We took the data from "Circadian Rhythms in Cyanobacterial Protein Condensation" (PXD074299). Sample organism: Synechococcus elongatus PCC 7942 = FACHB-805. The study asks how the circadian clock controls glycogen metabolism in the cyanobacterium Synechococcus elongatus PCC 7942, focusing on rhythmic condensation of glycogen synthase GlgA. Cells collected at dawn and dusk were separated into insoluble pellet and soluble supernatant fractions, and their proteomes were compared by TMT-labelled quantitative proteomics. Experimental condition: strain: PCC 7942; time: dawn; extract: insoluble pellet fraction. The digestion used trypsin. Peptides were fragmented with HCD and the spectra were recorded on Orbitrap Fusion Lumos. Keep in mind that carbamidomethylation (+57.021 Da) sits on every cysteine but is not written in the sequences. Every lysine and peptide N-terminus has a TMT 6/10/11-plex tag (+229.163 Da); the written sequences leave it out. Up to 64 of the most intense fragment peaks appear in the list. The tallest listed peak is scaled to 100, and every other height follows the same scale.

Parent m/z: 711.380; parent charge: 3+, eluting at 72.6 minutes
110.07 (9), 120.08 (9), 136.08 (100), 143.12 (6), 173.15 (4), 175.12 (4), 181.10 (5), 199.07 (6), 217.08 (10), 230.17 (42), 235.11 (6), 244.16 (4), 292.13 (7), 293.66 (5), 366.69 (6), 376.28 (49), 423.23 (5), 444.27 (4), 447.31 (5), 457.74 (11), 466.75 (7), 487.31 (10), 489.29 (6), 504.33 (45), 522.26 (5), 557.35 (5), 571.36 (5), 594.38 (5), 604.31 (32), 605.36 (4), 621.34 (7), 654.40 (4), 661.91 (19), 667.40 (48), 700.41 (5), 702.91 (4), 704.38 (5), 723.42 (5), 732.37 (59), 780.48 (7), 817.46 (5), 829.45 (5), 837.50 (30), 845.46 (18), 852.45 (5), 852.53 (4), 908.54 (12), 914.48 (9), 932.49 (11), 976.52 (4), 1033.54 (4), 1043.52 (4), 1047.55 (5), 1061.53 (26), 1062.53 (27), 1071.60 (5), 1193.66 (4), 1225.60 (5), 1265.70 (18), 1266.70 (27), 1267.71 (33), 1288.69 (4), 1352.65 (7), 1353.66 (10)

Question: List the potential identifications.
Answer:
  TGTDQISEYAGLYQK, 0.99

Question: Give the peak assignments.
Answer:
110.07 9 none
120.08 9 none
136.08 100 imm. Y
143.12 6 none
173.15 4 none
175.12 4 none
181.10 5 none
199.07 6 internal-TD-H2O
217.08 10 internal-TD
230.17 42 intact tag
235.11 6 internal-YA
244.16 4 y2-NH3++
292.13 7 internal-YQ
293.66 5 none
366.69 6 none
376.28 49 y1
423.23 5 none
444.27 4 none
447.31 5 none
457.74 11 none
466.75 7 none
487.31 10 y2-NH3
489.29 6 b3
504.33 45 y2
522.26 5 none
557.35 5 none
571.36 5 none
594.38 5 none
604.31 32 b4
605.36 4 none
621.34 7 none
654.40 4 none
661.91 19 none
667.40 48 y3
700.41 5 none
702.91 4 none
704.38 5 a5
723.42 5 none
732.37 59 b5
780.48 7 y4
817.46 5 a6
829.45 5 none
837.50 30 y5
845.46 18 b6
852.45 5 none
852.53 4 none
908.54 12 y6
914.48 9 b7-H2O
932.49 11 b7
976.52 4 none
1033.54 4 a8
1043.52 4 b8-H2O
1047.55 5 none
1061.53 26 b8
1062.53 27 b8 isotope
1071.60 5 y7
1193.66 4 none
1225.60 5 none
1265.70 18 none
1266.70 27 none
1267.71 33 none
1288.69 4 none
1352.65 7 b11
1353.66 10 b11 isotope

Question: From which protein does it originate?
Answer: NAD(P)H-quinone oxidoreductase subunit 2 (ndhB, P29801), residues 355 to 369.

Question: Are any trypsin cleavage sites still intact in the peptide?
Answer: There are none.